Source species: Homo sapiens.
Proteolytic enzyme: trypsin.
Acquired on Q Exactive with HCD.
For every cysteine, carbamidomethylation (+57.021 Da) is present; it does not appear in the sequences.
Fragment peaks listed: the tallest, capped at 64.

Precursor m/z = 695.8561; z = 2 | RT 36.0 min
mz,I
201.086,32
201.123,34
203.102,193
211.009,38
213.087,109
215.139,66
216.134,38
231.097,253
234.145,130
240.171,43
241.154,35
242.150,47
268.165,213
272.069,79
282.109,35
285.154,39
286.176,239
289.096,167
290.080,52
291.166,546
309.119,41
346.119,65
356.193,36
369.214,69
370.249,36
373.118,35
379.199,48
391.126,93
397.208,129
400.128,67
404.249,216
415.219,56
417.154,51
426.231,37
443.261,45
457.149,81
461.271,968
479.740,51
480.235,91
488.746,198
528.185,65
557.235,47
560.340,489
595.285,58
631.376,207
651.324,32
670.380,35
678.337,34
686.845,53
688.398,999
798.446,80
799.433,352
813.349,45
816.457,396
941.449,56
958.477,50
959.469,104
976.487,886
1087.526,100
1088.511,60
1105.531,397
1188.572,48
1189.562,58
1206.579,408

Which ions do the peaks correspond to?
203.102 -> int(TE-28) | 213.087 -> int(TE-18) | 215.139 -> int(LT) | 216.134 -> y2-18 | 231.097 -> int(TE) | 234.145 -> y2 | 268.165 -> b3-18 | 272.069 -> int(EC-18) | 285.154 -> int(GAVG) | 286.176 -> b3 | 289.096 -> int(CQ) | 290.080 -> int(EC) | 291.166 -> y3 | 346.119 -> int(CQG) | 356.193 -> int(QGAV) | 373.118 -> int(TEC-18) | 391.126 -> int(TEC) | 397.208 -> b4-18 | 404.249 -> y4 | 415.219 -> b4 | 417.154 -> int(CQGA) | 443.261 -> y5-18 | 461.271 -> y5 | 479.740 -> y10-18(2+) | 480.235 -> y10-17(2+) | 488.746 -> y10(2+) | 557.235 -> b5-18 | 560.340 -> y6 | 631.376 -> y7 | 651.324 -> y13-18(2+) | 686.845 -> precursor-18(2+) | 688.398 -> y8 | 798.446 -> y9-18 | 799.433 -> y9-17 | 813.349 -> b8-18 | 816.457 -> y9 | 958.477 -> y10-18 | 959.469 -> y10-17 | 976.487 -> y10 | 1087.526 -> y11-18 | 1088.511 -> y11-17 | 1105.531 -> y11 | 1188.572 -> y12-18 | 1206.579 -> y12

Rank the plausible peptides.
ALTECQGAVGLGSK
How sure: secure

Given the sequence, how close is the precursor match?
Calculated m/z 695.8534 implies an error of +3.9 ppm.